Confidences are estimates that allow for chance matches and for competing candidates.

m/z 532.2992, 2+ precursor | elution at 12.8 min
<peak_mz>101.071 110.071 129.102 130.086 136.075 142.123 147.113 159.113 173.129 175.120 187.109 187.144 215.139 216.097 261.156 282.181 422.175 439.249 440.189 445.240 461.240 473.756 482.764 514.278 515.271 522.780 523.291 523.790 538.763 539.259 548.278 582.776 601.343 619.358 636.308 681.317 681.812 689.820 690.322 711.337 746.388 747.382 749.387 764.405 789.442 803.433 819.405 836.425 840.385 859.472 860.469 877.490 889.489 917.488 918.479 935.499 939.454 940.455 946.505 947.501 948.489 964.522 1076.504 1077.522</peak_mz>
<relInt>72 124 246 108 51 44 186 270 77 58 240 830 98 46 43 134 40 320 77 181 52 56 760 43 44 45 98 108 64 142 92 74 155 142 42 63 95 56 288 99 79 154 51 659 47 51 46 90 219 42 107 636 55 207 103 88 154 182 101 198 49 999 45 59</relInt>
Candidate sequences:
* VSLYRPSNK (99%)
Modified residues: none
Monoisotopic mass: 1062.5822 Da
Mass error: +1.6 ppm
Intensity explained: 62%
Bonds covered: 7 of 8
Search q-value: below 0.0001
Source protein: FixH family protein (Celly_2054, F0REA1)
Residues: 92-100
Species: Cellulophaga lytica
Order taken from the database: P6-S7
Peak assignments:
y(1) 147.11
y(2) 261.16
y(4) 445.24
y(5) 601.34
y(6) 764.41
y(7) 877.49
y(7)(2+) 439.25
y(8) 964.52
y(8)(2+) 482.76
b(2) 187.11
b(5) 619.36
b(8) 917.49
y(1)-H2O 129.10
y(1)-NH3 130.09
y(6)-H2O 746.39
y(6)-NH3 747.38
y(7)-H2O 859.47
y(7)-NH3 860.47
y(8)-H2O 946.51
y(8)-NH3 947.50
y(8)-H2O(2+) 473.76
b(3)-H2O 282.18
a(2) 159.11
a(8) 889.49
precursor-H2O(2+) 523.29
precursor-NH3(2+) 523.79
immonium Y 136.08

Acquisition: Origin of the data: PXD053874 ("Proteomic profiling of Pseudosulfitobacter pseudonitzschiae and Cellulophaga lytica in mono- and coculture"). The study's record names Cellulophaga lytica and Pseudosulfitobacter pseudonitzschiae. Experimental condition: material: cells from agar colonies; medium: RMAR agar (1.2% agar). The peptides result from digestion with trypsin. Fragmentation by HCD; spectra measured on Orbitrap Exploris 480.